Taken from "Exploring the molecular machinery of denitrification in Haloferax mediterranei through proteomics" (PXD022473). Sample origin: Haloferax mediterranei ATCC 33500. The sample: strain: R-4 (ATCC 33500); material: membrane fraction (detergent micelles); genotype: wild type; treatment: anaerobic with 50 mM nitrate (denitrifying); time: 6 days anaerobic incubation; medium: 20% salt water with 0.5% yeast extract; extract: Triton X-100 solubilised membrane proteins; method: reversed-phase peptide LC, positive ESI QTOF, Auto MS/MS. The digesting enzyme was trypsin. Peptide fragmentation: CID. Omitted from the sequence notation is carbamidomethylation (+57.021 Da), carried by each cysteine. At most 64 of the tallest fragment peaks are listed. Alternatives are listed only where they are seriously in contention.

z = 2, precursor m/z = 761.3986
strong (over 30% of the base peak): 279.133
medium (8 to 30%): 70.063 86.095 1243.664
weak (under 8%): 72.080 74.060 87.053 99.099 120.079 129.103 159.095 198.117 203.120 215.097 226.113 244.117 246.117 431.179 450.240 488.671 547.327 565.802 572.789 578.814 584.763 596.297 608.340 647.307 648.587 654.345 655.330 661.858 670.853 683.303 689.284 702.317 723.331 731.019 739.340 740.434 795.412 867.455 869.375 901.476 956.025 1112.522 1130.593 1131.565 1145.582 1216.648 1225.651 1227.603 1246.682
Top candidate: VDKPQSGTLFGIPY
P(correct): 0.60
Not ruled out: other (0.40)
Observed mass: 1520.783 Da
Annotation: y2 at 279.133 | y5 at 596.297 | y8 at 867.455 | y12 2+ at 654.345 | b6 at 655.330 | b11 at 1130.593 | b11 2+ at 565.802 | b12 at 1243.664 | b13 2+ at 670.853 | b8-H2O at 795.412 | b12-H2O at 1225.651 | b13-H2O 2+ at 661.858 | immonium P at 70.063 | immonium V at 72.080 | immonium T at 74.060 | immonium L/I at 86.095 | immonium F at 120.079